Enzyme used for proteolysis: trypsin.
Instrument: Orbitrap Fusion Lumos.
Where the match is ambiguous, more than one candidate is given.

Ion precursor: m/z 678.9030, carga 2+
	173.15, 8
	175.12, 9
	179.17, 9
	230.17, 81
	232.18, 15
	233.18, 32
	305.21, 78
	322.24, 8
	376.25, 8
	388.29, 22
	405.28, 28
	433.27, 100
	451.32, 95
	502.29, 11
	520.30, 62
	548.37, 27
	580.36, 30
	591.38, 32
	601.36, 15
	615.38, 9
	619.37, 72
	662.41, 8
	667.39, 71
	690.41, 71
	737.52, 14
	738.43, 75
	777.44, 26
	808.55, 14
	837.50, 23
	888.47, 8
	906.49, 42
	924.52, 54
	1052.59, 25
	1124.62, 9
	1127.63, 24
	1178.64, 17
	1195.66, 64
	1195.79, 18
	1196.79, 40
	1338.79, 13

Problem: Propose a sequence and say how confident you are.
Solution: [TMTpro]-QSVASEK[TMTpro]
Assignment confidence: 0.99
Close rivals: n/a

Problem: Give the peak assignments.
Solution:
- 451.32: y1
- 580.36: y2
- 667.39: y3
- 738.43: y4
- 837.50: y5
- 924.52: y6
- 433.27: b1
- 520.30: b2
- 619.37: b3
- 690.41: b4
- 777.44: b5
- 906.49: b6
- 502.29: b2-H2O
- 601.36: b3-H2O
- 888.47: b6-H2O
- 405.28: a1
- 591.38: a3
- 662.41: a4
- 305.21: cleaved tag

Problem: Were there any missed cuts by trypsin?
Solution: Missed cleavages: none.

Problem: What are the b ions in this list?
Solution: b1, b2, b3, b4, b5 and b6.